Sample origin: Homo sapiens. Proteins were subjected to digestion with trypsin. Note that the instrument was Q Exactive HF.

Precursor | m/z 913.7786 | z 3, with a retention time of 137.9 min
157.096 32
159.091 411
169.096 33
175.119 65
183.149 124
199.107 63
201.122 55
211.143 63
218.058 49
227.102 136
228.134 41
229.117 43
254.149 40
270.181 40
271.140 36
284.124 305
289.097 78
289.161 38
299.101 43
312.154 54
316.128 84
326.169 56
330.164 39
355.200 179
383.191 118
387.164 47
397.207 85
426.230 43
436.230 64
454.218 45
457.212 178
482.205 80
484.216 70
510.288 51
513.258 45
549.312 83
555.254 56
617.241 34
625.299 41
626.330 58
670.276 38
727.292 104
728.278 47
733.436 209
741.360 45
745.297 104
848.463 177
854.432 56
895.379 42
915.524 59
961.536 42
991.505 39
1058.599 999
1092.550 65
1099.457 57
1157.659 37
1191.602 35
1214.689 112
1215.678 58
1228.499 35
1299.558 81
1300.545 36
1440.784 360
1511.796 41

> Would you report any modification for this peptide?
Yes, the peptide bears carbamidomethylation on C2.

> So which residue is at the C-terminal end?
R (arginine).

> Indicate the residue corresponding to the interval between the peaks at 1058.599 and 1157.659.
A residue mass of 99.068, that of valine (V), matches the observed gap of 99.060.

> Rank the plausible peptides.
1) QC(+57.02)PIMDPAWEAPEGVPIDAIIFGGR (confident, 99%)

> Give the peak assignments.
157.096,GV internal
159.091,W immonium
169.096,PA internal
175.119,y1
183.149,PI-CO internal
199.107,PE-CO internal
201.122,ID-CO internal
211.143,PI internal
227.102,PE internal
229.117,ID internal
254.149,GVP internal
284.124,DPA internal
289.097,b2
289.161,y3
316.128,WE internal
326.169,PID internal
383.191,PEGV internal
387.164,AWE internal
397.207,PIDA internal
436.230,y4
457.212,PIMD internal
482.205,b4-NH3
484.216,PAWE internal
510.288,PIDAI internal
549.312,y5
555.254,PAWEA internal
625.299,PIMDPA internal
727.292,b6-H2O
728.278,b6-NH3
733.436,y7
745.297,b6
848.463,y8
895.379,b8-H2O
961.536,y9
1058.599,y10
1099.457,b9
1157.659,y11
1214.689,y12
1228.499,b10
1299.558,b11
1440.784,y14

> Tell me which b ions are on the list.
b2, b6, b9, b10 and b11.